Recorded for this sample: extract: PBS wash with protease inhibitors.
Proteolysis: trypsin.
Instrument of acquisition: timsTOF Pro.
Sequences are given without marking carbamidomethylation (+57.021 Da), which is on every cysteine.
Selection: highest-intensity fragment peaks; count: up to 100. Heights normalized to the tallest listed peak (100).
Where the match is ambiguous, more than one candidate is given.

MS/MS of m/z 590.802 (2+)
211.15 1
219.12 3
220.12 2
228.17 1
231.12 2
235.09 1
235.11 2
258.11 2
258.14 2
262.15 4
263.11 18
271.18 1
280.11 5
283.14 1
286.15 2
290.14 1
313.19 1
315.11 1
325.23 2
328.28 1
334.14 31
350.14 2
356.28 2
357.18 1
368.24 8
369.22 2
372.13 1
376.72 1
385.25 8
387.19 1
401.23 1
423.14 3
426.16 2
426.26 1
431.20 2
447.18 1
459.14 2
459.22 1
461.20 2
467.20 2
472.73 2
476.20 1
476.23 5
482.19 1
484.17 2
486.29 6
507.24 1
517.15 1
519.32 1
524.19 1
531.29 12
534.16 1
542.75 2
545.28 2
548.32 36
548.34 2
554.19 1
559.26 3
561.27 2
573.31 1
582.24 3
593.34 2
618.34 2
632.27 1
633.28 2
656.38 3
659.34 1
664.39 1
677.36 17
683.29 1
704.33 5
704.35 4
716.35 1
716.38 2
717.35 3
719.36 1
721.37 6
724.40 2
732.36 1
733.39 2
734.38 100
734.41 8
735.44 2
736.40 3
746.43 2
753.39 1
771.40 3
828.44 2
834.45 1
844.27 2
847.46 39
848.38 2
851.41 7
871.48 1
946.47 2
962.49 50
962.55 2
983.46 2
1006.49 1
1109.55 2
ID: none found